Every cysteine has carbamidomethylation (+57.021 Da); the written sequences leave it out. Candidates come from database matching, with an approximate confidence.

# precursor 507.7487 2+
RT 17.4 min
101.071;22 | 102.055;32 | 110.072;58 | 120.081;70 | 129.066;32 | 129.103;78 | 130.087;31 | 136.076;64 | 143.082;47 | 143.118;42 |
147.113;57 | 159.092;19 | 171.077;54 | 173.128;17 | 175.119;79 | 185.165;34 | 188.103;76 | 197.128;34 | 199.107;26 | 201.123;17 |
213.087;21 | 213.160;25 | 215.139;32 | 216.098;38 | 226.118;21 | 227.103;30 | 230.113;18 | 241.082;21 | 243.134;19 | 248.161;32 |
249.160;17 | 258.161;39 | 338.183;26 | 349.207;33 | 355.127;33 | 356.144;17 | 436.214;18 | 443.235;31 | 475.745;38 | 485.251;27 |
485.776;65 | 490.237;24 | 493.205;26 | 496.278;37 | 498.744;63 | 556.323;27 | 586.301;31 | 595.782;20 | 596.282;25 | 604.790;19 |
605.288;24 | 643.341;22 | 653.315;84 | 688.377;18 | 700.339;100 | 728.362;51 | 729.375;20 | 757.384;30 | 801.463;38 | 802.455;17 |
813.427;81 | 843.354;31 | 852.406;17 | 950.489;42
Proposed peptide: QENFFTTK
Certainty: 99%
Mods: none
Calculated mass: 1013.4818 Da
Mass error: +1.0 ppm
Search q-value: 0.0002
Protein: Hcp protein (VC_1415, H9L4Q3)
Protein positions: 107-114
Taxon: Vibrio cholerae
Measured neutral mass: 1013.483 Da
What each peak is: a1 = 101.071 | immonium E = 102.055 | immonium F = 120.081 | y1-H2O = 129.103 | y1-NH3 = 130.087 | y1 = 147.113 | a2 = 230.113 | b2-NH3 = 241.082 | y2 = 248.161 | y3 = 349.207 | b3-NH3 = 355.127 | y4 = 496.278 | parent-H2O^2+ = 498.744 | y5 = 643.341 | y6 = 757.384
Probably mixed in: NTPEEHLNTFYR, charge 3, m/z 507.58; its peaks: y1 = 175.119 | b2 = 216.098 | y2 = 338.183 | y3 = 485.251 | y4 = 586.301 | y5 = 700.339 | y6 = 813.427 | y7 = 950.489

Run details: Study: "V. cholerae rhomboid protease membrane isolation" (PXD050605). In terms of species, the sample is from Vibrio cholerae O1 biovar El Tor str. N16961. Sample details: strain: N16961; material: membrane fraction; fraction: gel band 10. Enzymatic digestion was performed using trypsin. Acquisition was done on Orbitrap Fusion Lumos.